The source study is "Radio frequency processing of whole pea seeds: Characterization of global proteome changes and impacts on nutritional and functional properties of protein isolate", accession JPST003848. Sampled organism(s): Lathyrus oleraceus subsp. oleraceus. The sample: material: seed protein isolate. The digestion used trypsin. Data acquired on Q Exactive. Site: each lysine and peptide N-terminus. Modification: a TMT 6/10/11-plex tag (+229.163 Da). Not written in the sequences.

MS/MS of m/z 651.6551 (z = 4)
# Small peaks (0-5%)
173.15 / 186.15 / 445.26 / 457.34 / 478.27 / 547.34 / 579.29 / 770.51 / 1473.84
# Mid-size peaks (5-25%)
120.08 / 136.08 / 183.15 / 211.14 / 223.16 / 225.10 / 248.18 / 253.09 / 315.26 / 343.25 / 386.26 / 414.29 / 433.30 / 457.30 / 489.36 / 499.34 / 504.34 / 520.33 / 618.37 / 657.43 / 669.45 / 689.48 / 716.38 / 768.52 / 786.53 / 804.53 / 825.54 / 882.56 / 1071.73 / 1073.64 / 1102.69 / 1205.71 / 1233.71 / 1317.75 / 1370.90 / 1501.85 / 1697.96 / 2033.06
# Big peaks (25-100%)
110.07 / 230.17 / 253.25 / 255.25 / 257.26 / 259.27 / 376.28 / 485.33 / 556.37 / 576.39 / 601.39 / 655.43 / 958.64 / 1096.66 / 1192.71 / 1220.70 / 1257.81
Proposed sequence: LAAAVLGGVDHIWIKPGAK 0.99
Modifications: only the fixed ones
Chemical formula: C114[13C]12H206N27[15N]3O28
Precursor error: -0.7 ppm
Share of listed intensity explained: 50%
Organism: Pisum sativum
Measured neutral mass: 2602.591 Da
Stretches of unproven order: V9-D10, G17-A18
Peaks accounted for:
- 230.17: tag ion
- 556.37: b4+
- 601.39: y4+
- 110.07: imm. H
- 655.43: b5+
- 1257.81: y7+
- 376.28: y1+
- 485.33: b3+
- 958.64: y5+
- 1096.66: b10+
- 1233.71: b11+
- 414.29: b2+
- 1071.73: y6+
- 768.52: b6+
- 882.56: b8+
- 253.09: int(DH)
- 343.25: b1+
- 1370.90: y8+
- 657.43: int(WIK)
- 504.34: y3+
- 225.10: int(DH-CO)
- 825.54: b7+
- 315.26: a1+
- 457.34: a3+
- 770.51: int(IWIK)